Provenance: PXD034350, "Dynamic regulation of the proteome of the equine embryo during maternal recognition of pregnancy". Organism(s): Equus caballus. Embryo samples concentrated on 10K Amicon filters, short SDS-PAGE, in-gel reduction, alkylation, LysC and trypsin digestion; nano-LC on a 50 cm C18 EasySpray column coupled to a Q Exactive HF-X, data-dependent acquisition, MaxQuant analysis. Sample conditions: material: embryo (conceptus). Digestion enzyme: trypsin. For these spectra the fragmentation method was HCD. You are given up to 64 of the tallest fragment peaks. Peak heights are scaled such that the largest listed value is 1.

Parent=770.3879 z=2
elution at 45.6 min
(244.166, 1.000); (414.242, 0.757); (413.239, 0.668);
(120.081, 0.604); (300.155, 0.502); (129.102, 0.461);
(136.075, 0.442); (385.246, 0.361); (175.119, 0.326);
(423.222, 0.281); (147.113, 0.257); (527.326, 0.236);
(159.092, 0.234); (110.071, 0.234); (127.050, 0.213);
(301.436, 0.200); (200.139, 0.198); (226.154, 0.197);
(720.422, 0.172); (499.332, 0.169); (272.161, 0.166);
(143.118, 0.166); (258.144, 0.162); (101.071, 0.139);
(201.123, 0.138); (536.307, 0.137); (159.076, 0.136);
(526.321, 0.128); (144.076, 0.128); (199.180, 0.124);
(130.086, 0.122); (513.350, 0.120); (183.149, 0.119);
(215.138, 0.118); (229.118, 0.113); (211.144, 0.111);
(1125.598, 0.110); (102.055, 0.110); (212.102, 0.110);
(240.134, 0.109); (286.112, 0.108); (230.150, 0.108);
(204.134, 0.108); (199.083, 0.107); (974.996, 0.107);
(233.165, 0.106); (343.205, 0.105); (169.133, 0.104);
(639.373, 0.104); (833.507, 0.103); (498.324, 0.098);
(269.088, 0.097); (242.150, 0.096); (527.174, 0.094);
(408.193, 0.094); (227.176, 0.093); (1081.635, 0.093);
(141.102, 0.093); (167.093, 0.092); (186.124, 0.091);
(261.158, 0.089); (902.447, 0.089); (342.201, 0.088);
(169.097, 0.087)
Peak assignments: 147.113 y1+ +K; 423.222 y3+ +FE; 536.307 y4+ +I; 720.422 y6+ +AL; 833.507 y7+ +L; 1125.598 y9+ +EY; 286.112 b2+ +(cam)-NN; 129.102 y1-H2O+; 130.086 y1-NH3+; 258.144 y2-H2O+; 269.088 b2-NH3+; 527.174 b4-NH3+; 144.076 a1+; 102.055 imm E; 120.081 imm F; 136.075 imm Y
Top candidate: (cam)-NNEEYLALIFEK
Assignment confidence: moderate, 70%
Runners-up: another sequence or form (very low, 30%)
Precursor neutral mass: 1538.761 Da